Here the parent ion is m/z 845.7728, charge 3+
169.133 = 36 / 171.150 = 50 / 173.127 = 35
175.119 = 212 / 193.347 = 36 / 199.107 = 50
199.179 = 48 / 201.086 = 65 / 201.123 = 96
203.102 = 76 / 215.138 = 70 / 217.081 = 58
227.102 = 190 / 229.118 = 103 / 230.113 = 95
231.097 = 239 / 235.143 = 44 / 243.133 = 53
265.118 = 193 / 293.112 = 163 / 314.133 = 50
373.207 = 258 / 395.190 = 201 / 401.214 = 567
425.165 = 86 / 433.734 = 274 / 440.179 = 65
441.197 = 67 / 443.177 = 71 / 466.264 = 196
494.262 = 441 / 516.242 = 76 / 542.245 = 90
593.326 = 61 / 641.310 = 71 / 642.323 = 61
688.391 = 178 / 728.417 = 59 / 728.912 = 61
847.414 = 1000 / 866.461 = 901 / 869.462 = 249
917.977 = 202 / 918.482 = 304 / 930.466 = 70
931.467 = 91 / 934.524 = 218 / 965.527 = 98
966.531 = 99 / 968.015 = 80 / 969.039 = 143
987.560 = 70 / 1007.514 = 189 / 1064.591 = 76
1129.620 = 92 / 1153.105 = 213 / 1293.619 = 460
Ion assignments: y3 at 373.21, y8 at 866.46, y8(2+) at 433.73, y9 at 965.53, y10 at 1064.59, b2 at 293.11, b3 at 440.18, b7 at 930.47, a2 at 265.12, int PES at 314.13, int PPEA at 395.19, int PESE at 443.18, int PPEAV at 494.26, int PESEV at 542.25, int PESEVV at 641.31, y9 13C at 966.53
First choice: YEFYTLLPESEVVVPPEAVPEK [strong]
Mods: none | Theoretical neutral mass: 2534.2832 Da | Precursor error: +5.3 ppm | Intensity explained: 33% | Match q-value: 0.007 | Protein match: SPOR domain-containing protein (PA5052, Q9HUC7) | Residues: 93-114 | Species: Pseudomonas aeruginosa | Precursor neutral mass: 2534.297 Da | Stretches of unproven order: Y1-E2, Y4-L7, P8-V12, P15-V19, P20-K22

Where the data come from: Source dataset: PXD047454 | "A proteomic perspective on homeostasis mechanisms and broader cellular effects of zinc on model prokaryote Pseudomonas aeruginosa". Biological source: Pseudomonas aeruginosa PAO1. Recorded for this sample: material: cells; medium: M9 minimal medium; time: 16 h (mid-log phase). Digestion enzyme: trypsin. Mass spectrometer used: Q Exactive.